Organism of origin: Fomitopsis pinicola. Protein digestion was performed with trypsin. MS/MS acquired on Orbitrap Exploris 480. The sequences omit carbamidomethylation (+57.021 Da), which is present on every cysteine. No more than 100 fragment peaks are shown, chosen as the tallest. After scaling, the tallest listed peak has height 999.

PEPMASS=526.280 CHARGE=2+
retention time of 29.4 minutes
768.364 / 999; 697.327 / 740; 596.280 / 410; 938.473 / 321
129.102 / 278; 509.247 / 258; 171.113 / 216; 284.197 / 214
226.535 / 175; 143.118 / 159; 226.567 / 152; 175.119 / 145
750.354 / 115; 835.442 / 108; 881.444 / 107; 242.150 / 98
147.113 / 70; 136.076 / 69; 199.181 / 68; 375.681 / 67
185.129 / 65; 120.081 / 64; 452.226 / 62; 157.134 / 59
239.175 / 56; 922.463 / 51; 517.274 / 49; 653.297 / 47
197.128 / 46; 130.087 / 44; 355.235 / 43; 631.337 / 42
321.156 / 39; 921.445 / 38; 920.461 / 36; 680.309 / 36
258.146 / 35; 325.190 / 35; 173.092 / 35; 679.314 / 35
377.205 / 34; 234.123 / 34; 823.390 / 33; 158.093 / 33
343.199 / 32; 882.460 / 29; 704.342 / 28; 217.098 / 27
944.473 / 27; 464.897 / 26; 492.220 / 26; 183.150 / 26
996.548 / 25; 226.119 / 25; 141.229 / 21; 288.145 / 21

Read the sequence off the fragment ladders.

Charge 2+ and m/z 526.280 put the neutral mass of the precursor at 1050.545 Da.

Reading from the C-terminal end, the y series starts at water plus a proton (19.018):
y1 175.119: +156.101 = R
y 452.226: +277.107 = tentatively N + Y, order unknown
y 509.247: +57.021 = G
y 596.280: +87.033 = S
y 697.327: +101.047 = T
y 768.364: +71.037 = A
y 881.444: +113.080 = L/I
y 938.473: +57.029 = G
Last y -> MH+ (whole peptide): 113.08 = L/I

b ions, from the N-terminus, starting at a proton (1.007):
b2 171.113: +170.106 = tentatively A + V, or G + L/I, order unknown
b3 284.197: +113.084 = L/I
b4 355.235: +71.038 = A

Reading, N- to C-terminus: LGLATSG[gap 277.107]R (unresolved stretches are given as masses). L stands for leucine or isoleucine, which have the same mass.

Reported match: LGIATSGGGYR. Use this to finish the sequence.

277.107 Da is GGY, whose residues add up to 277.106.
The peptide's calculated mass is 1050.546 Da.

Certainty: 99%
Ion assignments: 136.08 (imm. Y), 143.12 (a2+), 157.13 (internal-IA-CO), 158.09 (y1-NH3+), 171.11 (b2+), 173.09 (internal-AT), 175.12 (y1+), 185.13 (internal-IA), 242.15 (internal-GIA), 284.20 (b3+), 321.16 (y2-NH3+), 343.20 (internal-GIAT), 355.24 (b4+), 375.68 (y8-H2O++), 452.23 (y4+), 492.22 (y5-NH3+), 509.25 (y5+), 517.27 (precursor-H2O++), 596.28 (y6+), 679.31 (y7-H2O+), 697.33 (y7+), 750.35 (y8-H2O+), 768.36 (y8+), 881.44 (y9+), 920.46 (y10-H2O+), 921.45 (y10-NH3+), 938.47 (y10+)